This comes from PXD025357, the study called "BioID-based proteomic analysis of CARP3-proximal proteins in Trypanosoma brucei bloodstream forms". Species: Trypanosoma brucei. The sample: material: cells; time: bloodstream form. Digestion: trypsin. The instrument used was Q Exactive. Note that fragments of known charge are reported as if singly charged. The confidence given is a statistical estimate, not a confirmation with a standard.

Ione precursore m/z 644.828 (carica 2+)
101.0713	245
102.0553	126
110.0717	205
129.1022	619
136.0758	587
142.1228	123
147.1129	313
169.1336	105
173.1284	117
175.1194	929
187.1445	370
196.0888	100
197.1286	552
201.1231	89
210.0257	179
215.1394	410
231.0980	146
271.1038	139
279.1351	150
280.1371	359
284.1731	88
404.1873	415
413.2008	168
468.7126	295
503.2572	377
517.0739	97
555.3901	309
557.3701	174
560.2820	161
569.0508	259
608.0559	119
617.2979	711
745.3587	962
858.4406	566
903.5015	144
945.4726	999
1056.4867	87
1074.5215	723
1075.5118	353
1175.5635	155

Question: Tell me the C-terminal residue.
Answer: Arginine (R).

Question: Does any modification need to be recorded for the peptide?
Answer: None.

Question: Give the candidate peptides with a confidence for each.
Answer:
#1 LTESLQNVNDR, 99%

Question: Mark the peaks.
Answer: y(8) (945.4726); y(6) (745.3587); y(1) (175.1194); y(9) (1074.5215); y(5) (617.2979); y(7) (858.4406); b(2)-H2O (197.1286); y(3) (404.1873); b(2) (215.1394); y(4) (503.2572); a(2) (187.1445); immonium Q (101.0713); b(4)-H2O (413.2008); y(10) (1175.5635); TE internal (231.0980); immonium E (102.0553); SL-CO internal (173.1284); SL internal (201.1231)

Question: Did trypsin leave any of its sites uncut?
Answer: The peptide contains none.

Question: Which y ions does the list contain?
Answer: y1, y3, y4, y5, y6, y7, y8, y9 and y10.